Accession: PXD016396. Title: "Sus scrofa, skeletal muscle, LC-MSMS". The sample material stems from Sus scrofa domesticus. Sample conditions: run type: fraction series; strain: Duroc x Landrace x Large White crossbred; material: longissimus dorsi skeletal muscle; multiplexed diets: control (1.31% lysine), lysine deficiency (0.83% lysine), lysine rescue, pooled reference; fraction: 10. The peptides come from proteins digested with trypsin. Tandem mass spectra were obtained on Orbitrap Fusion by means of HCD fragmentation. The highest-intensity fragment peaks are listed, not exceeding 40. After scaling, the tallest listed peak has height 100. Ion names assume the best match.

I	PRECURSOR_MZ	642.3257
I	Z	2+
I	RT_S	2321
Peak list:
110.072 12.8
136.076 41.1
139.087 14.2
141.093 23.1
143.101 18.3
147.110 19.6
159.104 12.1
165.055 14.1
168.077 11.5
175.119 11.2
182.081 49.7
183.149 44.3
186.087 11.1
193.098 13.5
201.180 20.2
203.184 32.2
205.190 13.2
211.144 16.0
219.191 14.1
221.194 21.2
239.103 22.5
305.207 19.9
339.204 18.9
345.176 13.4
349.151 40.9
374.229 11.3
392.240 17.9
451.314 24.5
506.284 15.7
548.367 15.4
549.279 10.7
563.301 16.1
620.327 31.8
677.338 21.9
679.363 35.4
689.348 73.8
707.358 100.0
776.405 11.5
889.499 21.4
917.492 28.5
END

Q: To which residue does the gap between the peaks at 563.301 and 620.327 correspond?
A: Delta = 57.026; match: glycine (G) (residue mass 57.021).

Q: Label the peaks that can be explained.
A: y1 = 182.081, y2 = 239.103, b1 = 392.240, b2 = 506.284, b3 = 563.301, b4 = 620.327, b5 = 707.358, b7 = 917.492, y3-H2O = 349.151, b5-H2O = 689.348, a5 = 679.363, a7 = 889.499, internal PI-CO = 183.149, internal QG = 186.087, internal PI = 211.144, immonium Y = 136.076

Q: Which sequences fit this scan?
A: [+304.2054]-SNGGSPIQGY
Confidence: confident, 99%